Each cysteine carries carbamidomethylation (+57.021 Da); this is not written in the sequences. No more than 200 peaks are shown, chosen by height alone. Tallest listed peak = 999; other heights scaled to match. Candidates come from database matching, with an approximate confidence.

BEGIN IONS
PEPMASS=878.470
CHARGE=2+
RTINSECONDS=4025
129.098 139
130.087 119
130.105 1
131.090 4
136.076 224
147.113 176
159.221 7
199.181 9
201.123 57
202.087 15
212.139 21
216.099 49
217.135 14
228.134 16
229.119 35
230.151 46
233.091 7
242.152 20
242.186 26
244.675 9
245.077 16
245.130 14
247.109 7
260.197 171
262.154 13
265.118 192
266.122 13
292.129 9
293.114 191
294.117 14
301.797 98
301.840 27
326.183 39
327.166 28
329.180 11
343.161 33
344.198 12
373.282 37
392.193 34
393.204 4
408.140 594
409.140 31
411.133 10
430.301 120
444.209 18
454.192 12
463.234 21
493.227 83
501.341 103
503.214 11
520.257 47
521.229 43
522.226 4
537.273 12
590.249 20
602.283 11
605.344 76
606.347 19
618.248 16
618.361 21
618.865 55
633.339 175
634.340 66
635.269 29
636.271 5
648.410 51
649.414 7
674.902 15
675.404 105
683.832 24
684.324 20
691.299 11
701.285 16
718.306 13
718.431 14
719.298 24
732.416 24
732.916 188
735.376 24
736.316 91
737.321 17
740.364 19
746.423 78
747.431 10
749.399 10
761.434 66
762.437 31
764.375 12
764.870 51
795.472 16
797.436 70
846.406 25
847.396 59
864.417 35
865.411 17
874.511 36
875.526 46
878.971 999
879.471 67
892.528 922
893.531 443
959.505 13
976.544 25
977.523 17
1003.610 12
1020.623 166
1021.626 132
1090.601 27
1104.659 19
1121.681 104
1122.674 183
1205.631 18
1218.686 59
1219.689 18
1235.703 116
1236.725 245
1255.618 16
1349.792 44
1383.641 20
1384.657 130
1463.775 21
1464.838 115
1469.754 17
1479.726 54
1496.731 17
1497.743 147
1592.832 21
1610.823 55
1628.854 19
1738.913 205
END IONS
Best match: YEDLNTKPFFAGLIK (0.99)
Modified residues: none | Chemical formula: C84H126N18O23 | Calculated mass: 1754.9243 Da | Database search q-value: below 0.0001 | From protein: Nucleoside diphosphate kinase (SMACR_04392, A0A8S8ZKY4) | Cleavage: one end was not made by the enzyme
Interpreted peaks: 130.087 y1-NH3, 131.090 y1-NH3 13C, 136.076 immonium Y, 147.113 y1, 201.123 int DL-CO, 212.139 int TK-H2O, 216.099 int NT, 217.135 int PF-CO, 228.134 int LN, 229.119 int DL, 230.151 int TK, 242.152 int AGL, 242.186 y2-H2O, 245.077 int ED, 245.130 int PF, 260.197 y2, 265.118 a2, 266.122 a2 13C, 293.114 b2, 294.117 b2 13C, 329.180 int LNT, 343.161 int DLN, 373.282 y3, 408.140 b3, 409.140 b3 13C, 430.301 y4, 444.209 int DLNT, 463.234 int PFFA, 493.227 a4, 501.341 y5, 503.214 b4-H2O, 520.257 int PFFAG, 521.229 b4, 618.248 b5-NH3, 618.361 y11 2+, 633.339 int PFFAGL, 634.340 int PFFAGL 13C, 635.269 b5, 636.271 b5 13C, 648.410 y6, 649.414 y6 13C, 674.902 y12 2+, 718.306 b6-H2O, 719.298 b6-NH3, 732.416 y13 2+, 736.316 b6, 737.321 b6 13C, 740.364 b13-NH3 2+, 795.472 y7, 846.406 b7-H2O, 847.396 b7-NH3, 864.417 b7, 892.528 y8, 893.531 y8 13C, 1003.610 y9-NH3, 1020.623 y9, 1021.626 y9 13C, 1104.659 y10-NH3, 1121.681 y10, 1218.686 y11-NH3, 1219.689 y11-NH3 13C, 1235.703 y11, 1255.618 b10, 1383.641 b12, 1479.726 b13-NH3, 1496.731 b13

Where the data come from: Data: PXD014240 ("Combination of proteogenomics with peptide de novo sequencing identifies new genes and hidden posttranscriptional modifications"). Species of origin: Sordaria macrospora. Sample details: strain: R19027 (wild type); genotype: wild type; genome: PRJNA391581; material: mycelium; time: 7 days; medium: BMM liquid medium; method: trypsin digestion, pH 8. Digestion: trypsin.